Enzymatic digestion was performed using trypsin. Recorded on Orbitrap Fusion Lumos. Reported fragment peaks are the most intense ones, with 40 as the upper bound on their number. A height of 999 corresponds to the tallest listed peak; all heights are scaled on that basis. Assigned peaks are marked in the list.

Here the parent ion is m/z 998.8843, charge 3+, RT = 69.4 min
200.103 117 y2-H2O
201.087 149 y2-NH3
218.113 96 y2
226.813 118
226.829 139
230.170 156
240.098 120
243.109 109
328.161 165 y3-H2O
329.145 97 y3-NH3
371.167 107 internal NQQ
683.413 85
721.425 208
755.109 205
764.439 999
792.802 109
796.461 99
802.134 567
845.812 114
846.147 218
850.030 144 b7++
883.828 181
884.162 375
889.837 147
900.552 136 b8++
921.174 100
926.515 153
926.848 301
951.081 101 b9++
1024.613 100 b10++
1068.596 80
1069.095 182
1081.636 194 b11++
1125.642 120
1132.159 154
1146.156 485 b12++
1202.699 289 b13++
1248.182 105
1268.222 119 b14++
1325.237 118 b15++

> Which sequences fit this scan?
[+304.2071]-AK[+304.2071]VTEK[+304.2071]ETTFNELMNQQA
Estimated probability: 99%
Other contenders: none found

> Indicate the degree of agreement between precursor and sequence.
Error in ppm: -0.1 (calculated m/z 998.8844).

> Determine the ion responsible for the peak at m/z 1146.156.
m/z 1146.156 represents b12++, namely the first 12 residues (AKVTEKETTFNE), charge 2+.

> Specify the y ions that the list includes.
y2.